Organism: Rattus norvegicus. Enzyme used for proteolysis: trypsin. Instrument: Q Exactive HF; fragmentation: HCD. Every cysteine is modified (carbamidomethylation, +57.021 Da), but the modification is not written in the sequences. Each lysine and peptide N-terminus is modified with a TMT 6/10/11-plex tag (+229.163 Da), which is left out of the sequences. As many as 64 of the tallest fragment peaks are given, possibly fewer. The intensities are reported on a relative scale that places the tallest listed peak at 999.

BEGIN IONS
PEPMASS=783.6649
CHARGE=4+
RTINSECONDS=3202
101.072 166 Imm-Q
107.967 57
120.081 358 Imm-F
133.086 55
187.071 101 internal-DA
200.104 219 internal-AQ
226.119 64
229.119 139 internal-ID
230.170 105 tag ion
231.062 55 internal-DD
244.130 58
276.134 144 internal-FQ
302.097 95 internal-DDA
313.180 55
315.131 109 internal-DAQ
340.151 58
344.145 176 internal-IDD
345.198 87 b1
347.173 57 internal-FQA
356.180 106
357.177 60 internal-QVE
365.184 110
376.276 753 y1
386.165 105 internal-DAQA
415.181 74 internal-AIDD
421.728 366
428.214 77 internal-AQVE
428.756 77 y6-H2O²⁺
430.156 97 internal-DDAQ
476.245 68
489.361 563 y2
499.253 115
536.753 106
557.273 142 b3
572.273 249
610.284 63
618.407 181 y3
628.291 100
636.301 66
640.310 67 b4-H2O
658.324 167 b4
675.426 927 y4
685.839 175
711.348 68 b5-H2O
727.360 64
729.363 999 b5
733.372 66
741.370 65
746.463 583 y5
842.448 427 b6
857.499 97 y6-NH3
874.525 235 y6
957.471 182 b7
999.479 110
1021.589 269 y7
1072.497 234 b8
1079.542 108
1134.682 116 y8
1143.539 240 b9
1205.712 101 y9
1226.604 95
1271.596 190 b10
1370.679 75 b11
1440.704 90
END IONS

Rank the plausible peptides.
{"DPDTAIDDAQVELDAQALFQAGELK": "very high, 99%"}